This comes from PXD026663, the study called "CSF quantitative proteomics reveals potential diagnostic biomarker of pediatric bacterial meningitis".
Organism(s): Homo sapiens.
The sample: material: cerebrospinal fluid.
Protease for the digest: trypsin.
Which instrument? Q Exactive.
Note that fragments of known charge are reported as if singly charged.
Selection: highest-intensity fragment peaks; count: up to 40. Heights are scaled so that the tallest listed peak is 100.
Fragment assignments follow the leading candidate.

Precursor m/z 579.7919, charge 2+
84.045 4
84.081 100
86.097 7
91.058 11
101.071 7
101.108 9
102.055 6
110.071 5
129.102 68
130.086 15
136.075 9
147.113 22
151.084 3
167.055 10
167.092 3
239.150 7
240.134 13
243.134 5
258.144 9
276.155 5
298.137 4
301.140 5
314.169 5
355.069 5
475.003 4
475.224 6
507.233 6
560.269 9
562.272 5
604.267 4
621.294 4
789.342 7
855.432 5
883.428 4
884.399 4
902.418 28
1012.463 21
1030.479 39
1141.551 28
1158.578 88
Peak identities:
147.113	y1 +K
276.155	y2 +E
789.342	y6
902.418	y7 +I
1030.479	y8 +Q
621.294	b5
883.428	b7 +YV
1012.463	b8 +E
129.102	y1-H2O
130.086	y1-NH3
258.144	y2-H2O
884.399	y7-H2O
507.233	y8-NH3++
239.150	b2-H2O
240.134	b2-NH3
604.267	b5-NH3
101.108	a1
855.432	a7
1158.578	p
84.045	imm(E-H2O)
84.081	imm(K-NH3)
86.097	imm(L/I)
101.071	imm(Q)
102.055	imm(E)
136.075	imm(Y)
Suggested sequence: KQINDYVEK and a sodium ion in place of a proton (+21.982 Da), position not fixed by the fragments [0.90]
Protein: Alpha-1-antitrypsin (SERPINA1, P01009) | Species: Homo sapiens